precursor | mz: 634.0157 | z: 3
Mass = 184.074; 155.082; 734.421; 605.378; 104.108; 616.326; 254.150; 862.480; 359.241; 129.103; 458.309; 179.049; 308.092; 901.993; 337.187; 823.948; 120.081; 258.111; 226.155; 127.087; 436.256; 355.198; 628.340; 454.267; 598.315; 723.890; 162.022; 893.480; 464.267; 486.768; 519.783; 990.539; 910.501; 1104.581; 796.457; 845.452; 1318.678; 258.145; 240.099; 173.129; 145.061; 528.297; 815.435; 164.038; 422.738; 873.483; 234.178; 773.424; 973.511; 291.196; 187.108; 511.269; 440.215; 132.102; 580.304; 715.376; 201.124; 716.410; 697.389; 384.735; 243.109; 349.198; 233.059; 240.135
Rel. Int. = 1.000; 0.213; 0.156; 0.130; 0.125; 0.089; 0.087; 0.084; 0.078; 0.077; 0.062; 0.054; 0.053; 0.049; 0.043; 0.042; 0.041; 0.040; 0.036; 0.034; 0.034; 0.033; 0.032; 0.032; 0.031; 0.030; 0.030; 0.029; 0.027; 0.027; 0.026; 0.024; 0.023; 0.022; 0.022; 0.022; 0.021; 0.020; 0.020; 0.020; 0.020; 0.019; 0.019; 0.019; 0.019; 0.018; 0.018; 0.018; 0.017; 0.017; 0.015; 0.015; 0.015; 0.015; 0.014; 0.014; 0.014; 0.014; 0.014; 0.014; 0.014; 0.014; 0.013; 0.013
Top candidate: PGVTVKDVNQQEFVRAL, almost certain, 99%
Modified residues: none
Chemical formula: C84H138N24O26
Calculated monoisotopic mass: 1899.0214 Da
Share of listed intensity explained: 51%
Protein match: Small ribosomal subunit protein eS19 (Rps19, Q9CZX8)
Residues: 2-18
Taxon: Mus musculus
Order not fixed by the main ion series: R15-A16
Peak annotations: 120.08 (Imm-F) | 127.09 (a2) | 132.10 (y1) | 155.08 (b2) | 173.13 (int(VT-CO)) | 201.12 (int(VT)) | 226.16 (a3) | 240.10 (int(QE-H2O)) | 240.14 (int(GVT-H2O)) | 243.11 (int(NQ)) | 254.15 (b3) | 258.11 (int(QE)) | 258.15 (int(GVT)) | 337.19 (b4-H2O) | 349.20 (b7 2+) | 355.20 (b4) | 359.24 (y3) | 422.74 (y7-H2O 2+) | 436.26 (b5-H2O) | 454.27 (b5) | 458.31 (y4) | 486.77 (y8-H2O 2+) | 511.27 (b10-NH3 2+) | 519.78 (b10 2+) | 605.38 (y5) | 628.34 (precursor-NH3 3+) | 697.39 (b7) | 715.38 (y12-NH3 2+) | 716.41 (y6-H2O) | 723.89 (y12 2+) | 734.42 (y6) | 773.42 (y13 2+) | 796.46 (b8) | 815.44 (y14-NH3 2+) | 823.95 (y14 2+) | 845.45 (y7-NH3) | 862.48 (y7) | 873.48 (y15 2+) | 893.48 (b9-NH3) | 901.99 (y16 2+) | 910.50 (b9) | 973.51 (y8-NH3) | 990.54 (y8) | 1104.58 (y9) | 1318.68 (y11)

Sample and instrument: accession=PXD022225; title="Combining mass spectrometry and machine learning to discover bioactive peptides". Source organism: Mus musculus. Recorded for this sample: material: liver; strain: C57BL/KS; genotype: Lepr db/+; health: lean control; time: age 15 weeks. Data were acquired on peptides that had not been treated with a protease. Which fragmentation method? HCD.